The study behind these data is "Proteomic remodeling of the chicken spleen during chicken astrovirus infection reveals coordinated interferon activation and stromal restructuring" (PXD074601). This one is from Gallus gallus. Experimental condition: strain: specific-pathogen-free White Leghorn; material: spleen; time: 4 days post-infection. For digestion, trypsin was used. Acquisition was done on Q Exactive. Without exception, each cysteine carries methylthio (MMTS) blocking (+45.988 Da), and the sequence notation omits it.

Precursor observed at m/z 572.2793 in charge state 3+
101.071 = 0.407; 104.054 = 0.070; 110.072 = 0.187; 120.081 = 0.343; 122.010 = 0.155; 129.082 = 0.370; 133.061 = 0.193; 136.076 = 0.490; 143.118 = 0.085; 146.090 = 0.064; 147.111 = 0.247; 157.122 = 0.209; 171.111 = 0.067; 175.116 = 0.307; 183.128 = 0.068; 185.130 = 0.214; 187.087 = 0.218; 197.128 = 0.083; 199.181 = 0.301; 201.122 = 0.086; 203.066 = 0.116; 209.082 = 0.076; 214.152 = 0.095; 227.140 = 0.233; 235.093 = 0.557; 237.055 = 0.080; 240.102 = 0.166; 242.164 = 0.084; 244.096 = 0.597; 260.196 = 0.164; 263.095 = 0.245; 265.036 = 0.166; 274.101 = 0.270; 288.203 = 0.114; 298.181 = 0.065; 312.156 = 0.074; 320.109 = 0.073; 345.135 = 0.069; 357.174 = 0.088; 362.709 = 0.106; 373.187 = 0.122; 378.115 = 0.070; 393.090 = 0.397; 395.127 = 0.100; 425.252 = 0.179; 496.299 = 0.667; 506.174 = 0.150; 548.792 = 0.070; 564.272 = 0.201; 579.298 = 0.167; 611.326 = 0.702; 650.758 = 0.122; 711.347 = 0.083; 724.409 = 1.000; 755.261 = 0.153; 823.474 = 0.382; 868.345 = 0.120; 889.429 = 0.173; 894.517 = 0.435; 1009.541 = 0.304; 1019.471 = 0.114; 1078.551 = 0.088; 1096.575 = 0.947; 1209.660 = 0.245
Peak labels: 101.071 is imm. Q | 110.072 is imm. H | 201.122 is internal-IS | 203.066 is internal-SD | 235.093 is a2 | 274.101 is internal-SDA | 288.203 is y2 | 357.174 is internal-DQI | 362.709 is y6++ | 378.115 is b3 | 393.090 is internal-CDQ | 496.299 is y4 | 506.174 is b4 | 548.792 is y10++ | 611.326 is y5 | 724.409 is y6 | 823.474 is y7 | 894.517 is y8 | 1009.541 is y9 | 1096.575 is y10 | 1209.660 is y11
Rank 1: ICDQISDAVLDAHLR
Chance of being right: 99%
Modified residues: only the fixed ones
Chemical formula: C71H119N21O24S2
Precursor error: -1.0 ppm
Intensity explained: 50%
Backbone bonds with an ion: 10 of 14
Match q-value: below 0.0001
Source protein: S-adenosylmethionine synthase (MAT2L2, A0A8V0ZC18)
Position in protein: 33-47
Taxon: Gallus gallus
Measured neutral mass: 1713.816 Da
Stretches of unproven order: I1-D3, A12-H13, L14-R15